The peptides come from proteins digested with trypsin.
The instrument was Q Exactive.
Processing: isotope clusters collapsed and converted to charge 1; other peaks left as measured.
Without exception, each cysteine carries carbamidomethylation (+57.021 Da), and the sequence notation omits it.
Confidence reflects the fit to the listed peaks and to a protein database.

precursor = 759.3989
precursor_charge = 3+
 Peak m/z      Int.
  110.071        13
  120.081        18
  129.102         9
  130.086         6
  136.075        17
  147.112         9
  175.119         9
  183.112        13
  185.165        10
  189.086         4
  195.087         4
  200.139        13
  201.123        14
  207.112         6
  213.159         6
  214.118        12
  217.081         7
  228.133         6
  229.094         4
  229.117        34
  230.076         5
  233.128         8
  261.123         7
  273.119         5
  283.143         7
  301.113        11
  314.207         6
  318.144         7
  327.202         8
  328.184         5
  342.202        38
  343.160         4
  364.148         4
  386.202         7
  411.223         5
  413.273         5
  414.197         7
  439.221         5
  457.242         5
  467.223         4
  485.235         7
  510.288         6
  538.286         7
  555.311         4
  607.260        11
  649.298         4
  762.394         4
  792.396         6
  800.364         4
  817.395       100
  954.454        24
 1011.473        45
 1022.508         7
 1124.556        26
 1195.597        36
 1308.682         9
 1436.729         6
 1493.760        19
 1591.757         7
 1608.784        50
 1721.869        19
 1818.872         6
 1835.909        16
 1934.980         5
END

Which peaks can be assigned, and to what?
y1 +R (175.119), y6 (607.260), y8 +PL (817.395), y9 +H (954.454), y10 +G (1011.473), y11 +L (1124.556), y12 +A (1195.597), y13 +I (1308.682), y15 +GA (1436.729), y16 +G (1493.760), y17 +N[+0.9840] (1608.784), y18 +L (1721.869), y19 +N (1835.909), y20 +V (1934.980), b2 +LD (229.117), b3 +I (342.202), b5 +VN (555.311), y8-NH3 (800.364), y17-NH3 (1591.757), y19-NH3 (1818.872), b5-NH3 (538.286), a2 (201.123), a3 (314.207), int IV-CO (185.165), int GH (195.087), int NL-CO (200.139), int IV (213.159), int VN (214.118), int NL (228.133), int N[+0.9840]GG (230.076), int N[+0.9840]GGA (301.113), int IVN (327.202), int DIV (328.184), int NLN[+0.9840] (343.160), H immonium (110.071)

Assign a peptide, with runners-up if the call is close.
LDIVNLN[+0.9840]GGAIALGHPLGCSGAR
Estimated probability: 0.99